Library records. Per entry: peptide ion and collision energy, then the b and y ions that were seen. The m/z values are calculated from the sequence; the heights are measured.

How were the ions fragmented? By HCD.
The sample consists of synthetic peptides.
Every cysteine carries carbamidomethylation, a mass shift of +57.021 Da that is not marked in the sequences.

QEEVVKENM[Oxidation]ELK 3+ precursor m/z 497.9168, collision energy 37
  147.113,100.0 y1
  258.108,10.1 b2
  260.197,88.5 y2
  387.151,6.9 b3
  389.239,11.5 y3
  454.231,76.3 y7++
  503.766,45.1 y8++
  536.275,13.1 y4
  553.300,10.0 y9++
  617.821,8.0 y10++
  650.318,36.2 y5
  682.342,4.0 y11++
  779.360,78.6 y6
  842.425,1.6 b7
  907.455,43.5 y7
  1006.524,12.9 y8
  1105.592,1.7 y9

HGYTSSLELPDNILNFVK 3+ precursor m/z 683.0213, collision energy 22
  147.113,4.4 y1
  197.128,0.8 y3++
  246.181,2.4 y2
  373.677,7.3 b7++
  393.250,3.0 y3
  438.198,29.4 b8++
  459.199,1.3 b4
  494.740,14.5 b9++
  507.293,6.0 y4
  530.295,100.0 y9++
  543.267,1.5 b10++
  546.231,1.2 b5
  586.837,21.1 y10++
  620.377,10.9 y5
  633.263,8.2 b6
  657.802,2.3 b12++
  714.344,11.1 b13++
  733.461,2.2 y6
  746.347,13.7 b7
  770.886,1.1 b14++
  875.389,86.7 b8
  901.441,4.3 b16++
  962.531,5.9 y8
  988.473,45.3 b9
  1059.583,97.1 y9
  1172.667,6.0 y10
  1301.710,1.7 y11

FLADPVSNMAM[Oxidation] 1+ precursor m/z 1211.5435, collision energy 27
  166.053,10.5 y1
  237.090,13.3 y2
  447.224,15.3 b4
  569.206,33.6 y5
  643.345,44.2 b6
  730.377,21.5 b7
  765.327,100.0 y7
  844.420,25.5 b8
  880.354,29.3 y8
  975.460,46.1 b9
  1046.498,28.5 b10

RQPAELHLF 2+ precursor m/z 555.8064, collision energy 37
  166.086,5.6 y1
  279.170,4.6 y2
  285.167,3.3 b2
  291.653,2.1 b5++
  348.195,0.6 b6++
  416.229,3.0 y3
  416.725,22.8 b7++
  453.257,2.7 b4
  473.267,2.2 b8++
  529.313,0.9 y4
  582.299,48.9 b5
  695.383,100.0 b6
  832.442,13.3 b7

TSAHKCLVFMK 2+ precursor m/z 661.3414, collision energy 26
  147.113,97.9 y1
  278.153,67.5 y2
  397.183,79.7 b4
  425.222,87.1 y3
  531.783,99.7 y8++
  567.302,69.7 y9++
  797.405,79.0 y6
  897.461,62.9 b8
  925.500,100.0 y7

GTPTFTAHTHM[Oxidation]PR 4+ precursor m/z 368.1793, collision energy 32
  136.589,1.9 y2++
  159.076,77.1 b2
  175.119,63.4 y1
  186.094,4.9 y4+++
  272.172,100.0 y2
  278.637,5.0 y4++
  329.160,6.8 y5++
  351.170,4.5 b10+++
  357.177,21.3 b4
  397.690,43.0 y6++
  419.207,32.6 y3
  433.208,23.1 y7++
  483.732,38.3 y8++
  556.266,43.5 y4
  557.267,47.0 y9++
  605.293,27.1 b6
  607.790,24.1 y10++
  657.314,63.0 y5
  794.373,21.8 y6
  865.410,5.4 y7
  966.457,6.3 y8

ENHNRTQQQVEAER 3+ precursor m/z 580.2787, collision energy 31
  175.119,26.0 y1
  244.093,5.8 b2
  304.162,1.6 y2
  326.152,2.9 b5++
  375.199,21.7 y3
  381.152,11.8 b3
  440.705,13.3 b7++
  504.241,59.5 y4
  504.734,21.0 b8++
  568.763,27.0 b9++
  603.310,47.5 y5
  618.297,7.8 b10++
  622.821,23.2 y10++
  679.842,100.0 y11++
  682.819,8.2 b11++
  718.337,5.6 b12++
  731.368,34.0 y6
  748.372,63.9 y12++
  782.859,7.9 b13++
  859.427,20.7 y7
  880.402,2.7 b7
  987.485,6.5 y8
  1088.533,2.5 y9

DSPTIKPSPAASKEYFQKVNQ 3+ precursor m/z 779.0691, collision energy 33
  147.076,60.1 y1
  203.066,21.8 b2
  261.119,100.0 y2
  300.119,6.5 b3
  360.188,11.1 y3
  401.167,63.7 b4
  462.245,2.0 b9++
  488.283,47.8 y4
  497.764,3.3 b10++
  514.251,19.3 b5
  533.282,2.5 b11++
  592.309,10.8 y9++
  616.341,24.1 y5
  635.825,4.3 y10++
  642.346,2.4 b6
  671.344,5.0 y11++
  705.367,16.1 b14++
  706.862,1.7 y12++
  739.398,4.0 b7
  755.388,18.6 y13++
  763.410,27.1 y6
  786.899,4.1 b15++
  798.904,7.1 y14++
  826.430,8.1 b8
  847.431,42.7 y15++
  860.433,3.3 b16++
  911.478,22.8 y16++
  924.462,5.9 b17++
  926.473,21.0 y7
  968.020,3.9 y17++
  988.510,4.5 b18++
  994.520,10.0 b10
  1038.044,4.7 b19++
  1055.516,14.1 y8
  1065.557,9.2 b11
  1067.071,3.3 y19++
  1152.589,7.1 b12
  1183.611,4.5 y9
  1341.680,2.3 y11

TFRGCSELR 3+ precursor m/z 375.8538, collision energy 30
  175.119,16.3 y1
  203.116,4.3 b3++
  249.123,0.9 b2
  252.642,0.3 y4++
  288.203,37.5 y2
  405.224,1.0 b3
  417.246,8.5 y3
  439.219,34.0 y7++
  462.246,1.4 b4
  504.278,15.0 y4
  512.753,100.0 y8++
  622.277,1.8 b5
  664.308,1.8 y5
  709.309,6.1 b6
  721.330,11.4 y6
  838.351,0.3 b7